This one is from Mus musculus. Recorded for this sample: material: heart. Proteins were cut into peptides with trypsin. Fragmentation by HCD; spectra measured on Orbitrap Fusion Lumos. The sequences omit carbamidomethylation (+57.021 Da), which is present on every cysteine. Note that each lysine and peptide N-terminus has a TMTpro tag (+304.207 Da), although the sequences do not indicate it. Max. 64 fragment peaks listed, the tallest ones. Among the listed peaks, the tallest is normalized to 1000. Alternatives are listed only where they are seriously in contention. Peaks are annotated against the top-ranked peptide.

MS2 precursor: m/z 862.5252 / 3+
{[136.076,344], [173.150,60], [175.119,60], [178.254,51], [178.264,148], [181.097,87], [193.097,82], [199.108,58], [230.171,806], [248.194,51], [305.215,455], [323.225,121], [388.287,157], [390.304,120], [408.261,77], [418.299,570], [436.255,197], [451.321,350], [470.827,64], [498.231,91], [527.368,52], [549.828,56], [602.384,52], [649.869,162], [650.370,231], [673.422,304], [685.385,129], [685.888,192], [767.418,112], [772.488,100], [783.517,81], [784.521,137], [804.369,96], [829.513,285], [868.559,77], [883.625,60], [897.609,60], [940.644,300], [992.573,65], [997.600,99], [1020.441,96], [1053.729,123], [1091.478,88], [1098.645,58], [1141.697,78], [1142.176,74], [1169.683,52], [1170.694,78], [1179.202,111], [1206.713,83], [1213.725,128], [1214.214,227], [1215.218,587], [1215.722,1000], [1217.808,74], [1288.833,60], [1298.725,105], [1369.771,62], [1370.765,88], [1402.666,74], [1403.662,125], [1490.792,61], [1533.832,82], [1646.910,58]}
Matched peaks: immonium Y at 136.076, whole tag at 305.215, a1 at 408.261, b1 at 436.255, y1 at 451.321, y3^2+ at 470.827, y4^2+ at 527.368, b4^2+ at 549.828, b6^2+ at 649.869, b6^2+ 13C at 650.370, b7^2+ at 685.385, b7^2+ 13C at 685.888, b2 at 868.559, y2 at 883.625, y3 at 940.644, b3 at 997.600, y4 at 1053.729, b4 at 1098.645, a5 at 1141.697, b5 at 1169.683, b6 at 1298.725, b7 at 1369.771, b7 13C at 1370.765
Best hit: MKETAEAYLGKK 0.99
Elemental formula: C92[13C]28H201N19[15N]8O31S; Monoisotopic mass: 2584.5405 Da; Matched intensity: 34%; Bond coverage: 11 of 11; Protein: Endoplasmic reticulum chaperone BiP (Hspa5, P20029); Species: Mus musculus; Residues the ladder does not order: none